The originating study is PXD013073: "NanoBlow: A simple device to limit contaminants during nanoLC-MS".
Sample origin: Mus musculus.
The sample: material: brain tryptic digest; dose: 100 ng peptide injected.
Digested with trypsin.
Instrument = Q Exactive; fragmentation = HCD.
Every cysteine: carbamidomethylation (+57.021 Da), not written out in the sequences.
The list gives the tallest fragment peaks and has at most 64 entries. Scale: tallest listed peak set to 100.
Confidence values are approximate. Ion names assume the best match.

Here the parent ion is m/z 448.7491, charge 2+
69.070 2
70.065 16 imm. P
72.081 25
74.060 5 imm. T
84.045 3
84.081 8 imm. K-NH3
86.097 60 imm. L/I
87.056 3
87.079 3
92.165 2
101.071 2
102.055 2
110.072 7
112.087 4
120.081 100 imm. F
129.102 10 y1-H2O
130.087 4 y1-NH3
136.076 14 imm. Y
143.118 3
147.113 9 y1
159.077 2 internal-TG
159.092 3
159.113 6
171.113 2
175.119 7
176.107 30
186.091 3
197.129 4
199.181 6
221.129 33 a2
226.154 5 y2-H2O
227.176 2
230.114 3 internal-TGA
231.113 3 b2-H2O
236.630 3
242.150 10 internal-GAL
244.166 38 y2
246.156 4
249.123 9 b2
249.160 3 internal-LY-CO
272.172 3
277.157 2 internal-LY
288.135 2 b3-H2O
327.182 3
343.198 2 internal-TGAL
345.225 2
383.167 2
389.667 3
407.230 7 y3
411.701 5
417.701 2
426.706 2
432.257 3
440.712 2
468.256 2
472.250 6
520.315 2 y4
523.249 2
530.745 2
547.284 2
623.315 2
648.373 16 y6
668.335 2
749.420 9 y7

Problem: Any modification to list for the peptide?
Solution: No modifications to list.

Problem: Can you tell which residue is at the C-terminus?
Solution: Lysine, K.

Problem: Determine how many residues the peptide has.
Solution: Peptide length = 8 residues.

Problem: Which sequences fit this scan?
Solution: FTGALYPK
Conf.: 0.99

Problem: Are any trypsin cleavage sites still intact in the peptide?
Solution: There are none.